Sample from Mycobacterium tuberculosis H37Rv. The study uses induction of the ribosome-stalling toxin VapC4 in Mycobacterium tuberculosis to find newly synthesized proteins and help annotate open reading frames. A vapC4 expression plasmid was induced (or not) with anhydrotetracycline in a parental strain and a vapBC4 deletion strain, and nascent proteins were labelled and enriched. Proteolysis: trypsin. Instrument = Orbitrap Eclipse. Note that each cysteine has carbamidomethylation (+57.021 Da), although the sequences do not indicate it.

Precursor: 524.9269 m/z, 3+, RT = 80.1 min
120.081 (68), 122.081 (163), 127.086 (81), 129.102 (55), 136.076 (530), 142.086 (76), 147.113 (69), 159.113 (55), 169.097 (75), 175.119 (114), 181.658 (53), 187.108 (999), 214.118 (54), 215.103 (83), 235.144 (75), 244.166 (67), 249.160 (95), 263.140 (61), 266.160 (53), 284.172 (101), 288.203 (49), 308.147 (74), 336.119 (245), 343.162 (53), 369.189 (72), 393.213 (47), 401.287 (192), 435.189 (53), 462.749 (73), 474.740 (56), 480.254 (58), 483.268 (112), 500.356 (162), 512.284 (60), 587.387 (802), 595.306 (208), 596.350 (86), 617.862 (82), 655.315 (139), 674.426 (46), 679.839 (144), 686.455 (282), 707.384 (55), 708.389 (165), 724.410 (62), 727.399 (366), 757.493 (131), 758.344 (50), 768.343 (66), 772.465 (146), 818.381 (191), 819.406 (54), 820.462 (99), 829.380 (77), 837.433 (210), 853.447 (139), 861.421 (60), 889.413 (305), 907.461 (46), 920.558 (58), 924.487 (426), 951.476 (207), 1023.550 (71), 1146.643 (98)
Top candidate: DVGDYVAEQLAQHK
Confidence in the match: 99%
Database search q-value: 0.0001
From protein: Nitrate reductase alpha subunit (narG, P9WJQ3)
Precursor neutral mass: 1571.759 Da
Stretches of unproven order: D1-V2, G3-Y5, A11-Q12
Identified fragments: 147.11 (y1+) | 284.17 (y2+) | 483.27 (y4+) | 596.35 (y5+) | 724.41 (y6+) | 853.45 (y7+) | 924.49 (y8+) | 462.75 (y8++) | 1023.55 (y9+) | 512.28 (y9++) | 679.84 (y12++) | 215.10 (b2+) | 129.10 (y1-H2O+) | 266.16 (y2-H2O+) | 707.38 (y6-NH3+) | 907.46 (y8-NH3+) | 187.11 (a2+) | 336.12 (int(GDY)) | 435.19 (int(VGDY)) | 136.08 (imm. Y)